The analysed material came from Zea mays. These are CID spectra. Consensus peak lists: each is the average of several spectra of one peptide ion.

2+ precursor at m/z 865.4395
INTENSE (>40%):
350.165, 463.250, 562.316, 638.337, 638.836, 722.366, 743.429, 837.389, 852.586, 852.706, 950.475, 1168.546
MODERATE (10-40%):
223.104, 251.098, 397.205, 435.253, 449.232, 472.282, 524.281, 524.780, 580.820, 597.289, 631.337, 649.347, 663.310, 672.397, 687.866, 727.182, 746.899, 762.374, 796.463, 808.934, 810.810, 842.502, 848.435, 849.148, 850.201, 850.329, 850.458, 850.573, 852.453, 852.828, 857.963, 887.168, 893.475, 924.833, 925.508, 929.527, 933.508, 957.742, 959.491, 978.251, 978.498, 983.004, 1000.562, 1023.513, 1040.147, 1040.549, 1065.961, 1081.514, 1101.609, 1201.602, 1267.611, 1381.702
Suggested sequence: SYVLVSMLDPEVYSK
Probability: 99%
Alternatives: none found
Formula: C79H124N16O25S
Monoisotopic mass: 1728.8644 Da
Matched intensity: 38%
Residues whose order the peaks leave open: S1-Y2, P10-V12, Y13-K15
Peak assignments:
- 223.104: a2
- 251.098: b2
- 350.165: b3
- 397.205: y3
- 435.253: a4
- 463.250: b4
- 562.316: b5
- 631.337: b6-H2O
- 649.347: b6
- 722.366: y6
- 762.374: b7-H2O
- 837.389: y7
- 893.475: b8
- 950.475: y8
- 1081.514: y9
- 1168.546: y10
- 1267.611: y11